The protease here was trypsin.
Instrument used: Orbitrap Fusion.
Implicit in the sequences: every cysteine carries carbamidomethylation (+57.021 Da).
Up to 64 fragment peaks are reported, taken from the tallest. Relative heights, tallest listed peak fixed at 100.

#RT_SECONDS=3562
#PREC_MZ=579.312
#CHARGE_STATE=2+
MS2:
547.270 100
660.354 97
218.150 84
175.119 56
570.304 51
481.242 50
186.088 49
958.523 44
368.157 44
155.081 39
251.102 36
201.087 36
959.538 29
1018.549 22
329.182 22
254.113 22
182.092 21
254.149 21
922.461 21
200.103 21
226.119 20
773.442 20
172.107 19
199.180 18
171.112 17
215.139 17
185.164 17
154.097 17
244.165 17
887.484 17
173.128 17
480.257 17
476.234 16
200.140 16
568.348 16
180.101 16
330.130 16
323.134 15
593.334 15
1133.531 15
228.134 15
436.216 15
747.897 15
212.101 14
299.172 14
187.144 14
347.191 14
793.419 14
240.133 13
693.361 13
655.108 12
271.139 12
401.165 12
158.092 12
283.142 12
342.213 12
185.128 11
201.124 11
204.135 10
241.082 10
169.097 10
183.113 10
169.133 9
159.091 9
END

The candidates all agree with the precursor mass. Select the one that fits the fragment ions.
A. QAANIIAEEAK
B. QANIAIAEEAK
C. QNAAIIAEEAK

A fits best.

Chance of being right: 99%
Peak identities: y5 at 547.270 | y6 at 660.354 | y2 at 218.150 | parent-H2O++ at 570.304 | b5-NH3 at 481.242 | int AN at 186.088 | y9 at 958.523 | b4-NH3 at 368.157 | int AE at 201.087 | y3-H2O at 329.182 | b3-NH3 at 254.113 | b2-H2O at 182.092 | b9-H2O at 922.461 | b2 at 200.103 | y7 at 773.442 | a2 at 172.107 | y8 at 887.484 | b5-H2O at 480.257 | y4 at 476.234 | y2-H2O at 200.140 | int AEE at 330.130 | b6-H2O at 593.334 | int NI at 228.134 | int ANI at 299.172 | y3 at 347.191 | b8-H2O at 793.419 | b3 at 271.139 | int AEEA at 401.165 | int AN-CO at 158.092 | int IA at 185.128 | y2-NH3 at 201.124